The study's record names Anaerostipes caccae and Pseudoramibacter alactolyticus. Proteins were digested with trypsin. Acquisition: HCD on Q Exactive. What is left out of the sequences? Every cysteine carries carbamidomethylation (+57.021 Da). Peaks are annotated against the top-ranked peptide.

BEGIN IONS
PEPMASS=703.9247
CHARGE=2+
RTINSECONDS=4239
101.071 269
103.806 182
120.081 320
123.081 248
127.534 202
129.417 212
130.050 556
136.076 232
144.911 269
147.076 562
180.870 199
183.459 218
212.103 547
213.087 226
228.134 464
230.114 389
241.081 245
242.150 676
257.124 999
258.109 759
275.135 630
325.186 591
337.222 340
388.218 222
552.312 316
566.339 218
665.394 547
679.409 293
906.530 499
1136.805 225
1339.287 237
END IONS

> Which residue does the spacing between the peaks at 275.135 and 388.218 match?
A difference of 113.083 is observed; it matches leucine or isoleucine (L/I), residue mass 113.084.

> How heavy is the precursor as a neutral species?
Evaluating 2 × (m/z − 1.00728) gives 1405.835 Da.

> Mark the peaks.
  147.076 y1
  275.135 y2
  388.218 y3
  242.150 b2
  679.409 b6
  906.530 b8
  130.050 y1-NH3
  257.124 y2-H2O
  258.109 y2-NH3
  337.222 b3-H2O
  101.071 a1
  212.103 internal PN
  228.134 internal NI
  325.186 internal IPN
  552.312 internal PNILN
  665.394 internal PNILNI

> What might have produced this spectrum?
QLIPNILNIIQQ
Confidence: confident

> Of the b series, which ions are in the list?
b2, b6 and b8.

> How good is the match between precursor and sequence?
The theoretical m/z is 703.9219, which gives an error of +3.9 ppm.

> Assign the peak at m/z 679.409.
m/z 679.409 represents b6, namely the first 6 residues (QLIPNI), charge 1+.

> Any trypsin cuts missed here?
Zero.